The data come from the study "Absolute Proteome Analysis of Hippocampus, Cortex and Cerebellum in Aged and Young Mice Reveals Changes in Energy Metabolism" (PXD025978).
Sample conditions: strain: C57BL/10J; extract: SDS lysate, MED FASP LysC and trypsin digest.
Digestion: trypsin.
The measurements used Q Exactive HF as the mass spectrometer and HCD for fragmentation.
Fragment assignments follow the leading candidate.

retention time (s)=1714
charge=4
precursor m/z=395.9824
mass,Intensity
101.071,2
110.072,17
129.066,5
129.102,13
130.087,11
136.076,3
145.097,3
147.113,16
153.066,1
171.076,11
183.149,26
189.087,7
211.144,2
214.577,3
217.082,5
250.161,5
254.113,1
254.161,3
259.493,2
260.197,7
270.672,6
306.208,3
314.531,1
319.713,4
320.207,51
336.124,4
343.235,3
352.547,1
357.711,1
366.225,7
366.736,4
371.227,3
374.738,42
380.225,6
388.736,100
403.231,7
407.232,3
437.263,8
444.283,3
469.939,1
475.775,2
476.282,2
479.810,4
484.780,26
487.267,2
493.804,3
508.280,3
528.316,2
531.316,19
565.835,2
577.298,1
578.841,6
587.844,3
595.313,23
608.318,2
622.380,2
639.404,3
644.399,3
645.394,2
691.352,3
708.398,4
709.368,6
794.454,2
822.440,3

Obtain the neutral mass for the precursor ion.
Result 1579.900 Da; calc: (m/z − 1.00728) × 4.

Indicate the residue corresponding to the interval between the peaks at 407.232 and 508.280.
The spacing of 101.048 matches threonine (T), whose residue mass is 101.048.

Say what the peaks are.
147.113 (y1), 260.197 (y2), 407.232 (y3), 508.280 (y4), 595.313 (y5), 708.398 (y6), 403.231 (y7(2+)), 270.672 (b4(2+)), 639.404 (b5), 320.207 (b5(2+)), 388.736 (b6(2+)), 259.493 (b6(3+)), 437.263 (b7(2+)), 493.804 (b8(2+)), 587.844 (b10(2+)), 129.102 (y1-H2O), 130.087 (y1-NH3), 343.235 (y3-CH4SO), 444.283 (y4-CH4SO), 531.316 (y5-CH4SO), 577.298 (y5-H2O), 644.399 (y6-CH4SO), 371.227 (y7-CH4SO(2+)), 366.225 (b3-H2O), 622.380 (b5-NH3), 380.225 (b6-NH3(2+)), 528.316 (b9-H2O(2+)), 578.841 (b10-H2O(2+)), 171.076 (int(ST-H2O)), 183.149 (int(PI-CO)), 189.087 (int(ST)), 211.144 (int(PI)), 336.124 (int(STM[Oxidation])), 110.072 (immonium H)

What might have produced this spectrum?
  NLRRVHPISTM[Oxidation]IK (prob. 99%)

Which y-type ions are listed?
y1, y2, y3, y4, y5, y6 and y7.

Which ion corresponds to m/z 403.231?
At m/z 403.231: y7(2+), corresponding to the last 7 residues (PISTMIK), charge 2+.